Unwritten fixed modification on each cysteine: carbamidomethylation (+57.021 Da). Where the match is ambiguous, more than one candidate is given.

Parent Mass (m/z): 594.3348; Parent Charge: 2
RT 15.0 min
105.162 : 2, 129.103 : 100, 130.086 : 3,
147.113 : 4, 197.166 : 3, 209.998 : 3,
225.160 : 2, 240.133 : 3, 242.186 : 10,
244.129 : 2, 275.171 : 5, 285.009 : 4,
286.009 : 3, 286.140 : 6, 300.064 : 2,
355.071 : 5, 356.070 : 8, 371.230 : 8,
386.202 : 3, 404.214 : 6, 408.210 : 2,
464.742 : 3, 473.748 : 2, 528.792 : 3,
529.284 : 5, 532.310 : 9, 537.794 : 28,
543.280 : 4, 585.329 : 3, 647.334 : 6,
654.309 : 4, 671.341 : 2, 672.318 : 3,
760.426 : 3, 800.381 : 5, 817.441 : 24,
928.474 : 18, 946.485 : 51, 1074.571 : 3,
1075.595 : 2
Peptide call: IKEGLDKEGAK (0.99)
Elemental formula: C51H90N14O18
Monoisotopic mass: 1186.6558 Da
Mass error: -0.6 ppm
Share of listed intensity explained: 84%
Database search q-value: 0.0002
Protein: Anaerobic nitric oxide reductase flavorubredoxin (FlRd) (FlavoRb) (norV, Q18B19)
Precursor neutral mass: 1186.655 Da
Assigned peaks:
105.162 : 2 [unknown], 129.103 : 100 [y1-H2O], 130.086 : 3 [y1-NH3],
147.113 : 4 [y1], 197.166 : 3 [unknown], 209.998 : 3 [unknown],
225.160 : 2 [b2-NH3], 240.133 : 3 [unknown], 242.186 : 10 [b2],
244.129 : 2 [int DK], 275.171 : 5 [y3], 285.009 : 4 [unknown],
286.009 : 3 [unknown], 286.140 : 6 [int GLD], 300.064 : 2 [unknown],
355.071 : 5 [unknown], 356.070 : 8 [unknown], 371.230 : 8 [b3],
386.202 : 3 [y4-H2O], 404.214 : 6 [y4], 408.210 : 2 [unknown],
464.742 : 3 [y9-H2O(2+)], 473.748 : 2 [y9(2+)], 528.792 : 3 [y10-H2O(2+)],
529.284 : 5 [y10-NH3(2+)], 532.310 : 9 [y5], 537.794 : 28 [y10(2+)],
543.280 : 4 [unknown], 585.329 : 3 [prec-H2O(2+)], 647.334 : 6 [y6],
654.309 : 4 [unknown], 671.341 : 2 [unknown], 672.318 : 3 [unknown],
760.426 : 3 [y7], 800.381 : 5 [unknown], 817.441 : 24 [y8],
928.474 : 18 [y9-H2O], 946.485 : 51 [y9], 1074.571 : 3 [y10],
1075.595 : 2 [unknown]

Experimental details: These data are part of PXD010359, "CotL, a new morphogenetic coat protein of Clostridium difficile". Taxon: Clostridioides difficile 630. Sample conditions: strain: 630; material: spores; extract: total spore proteins, urea 8 M. Proteins were digested with trypsin. Instrument and fragmentation method: Q Exactive HF, HCD.